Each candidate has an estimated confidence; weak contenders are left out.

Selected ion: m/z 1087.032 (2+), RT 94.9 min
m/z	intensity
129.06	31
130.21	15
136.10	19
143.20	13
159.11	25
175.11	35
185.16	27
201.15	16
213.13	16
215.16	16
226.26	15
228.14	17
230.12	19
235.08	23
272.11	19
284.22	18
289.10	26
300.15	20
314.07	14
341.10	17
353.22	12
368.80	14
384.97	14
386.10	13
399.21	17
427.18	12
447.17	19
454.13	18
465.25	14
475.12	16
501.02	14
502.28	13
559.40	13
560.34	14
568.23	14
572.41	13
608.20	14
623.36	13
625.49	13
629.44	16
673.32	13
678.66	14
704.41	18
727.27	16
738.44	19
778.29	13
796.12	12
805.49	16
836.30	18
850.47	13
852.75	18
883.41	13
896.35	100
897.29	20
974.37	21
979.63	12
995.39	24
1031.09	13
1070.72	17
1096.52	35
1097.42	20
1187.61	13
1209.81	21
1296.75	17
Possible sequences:
* AYTEIANNSITVPSFFENR | 0.99
PTMs: none
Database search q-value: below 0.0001
Organism: Mycolicibacterium smegmatis
Stretches of unproven order: A1-Y2, T3-E4, I5-N8, S9-I10, P13-E17
Annotation: y1 at 175.11, y2 at 289.10, y7 at 896.35, y8 at 995.39, y9 at 1096.52, y11 at 1296.75, b2 at 235.08, b4 at 465.25, y2-NH3 at 272.11, b4-H2O at 447.17, b5-H2O at 560.34, Imm-Y at 136.10, y7 isotope at 897.29, y9 isotope at 1097.42

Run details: The sample was sourced from Mycolicibacterium smegmatis. The sample: material: whole cells; medium: Middlebrook 7H9; time: mid-exponential phase (OD600 0.8); genotype: nagA deletion mutant. The peptides result from digestion with trypsin. Recorded on Orbitrap Fusion. Low-resolution MS/MS; allow 0.5 m/z on fragment masses.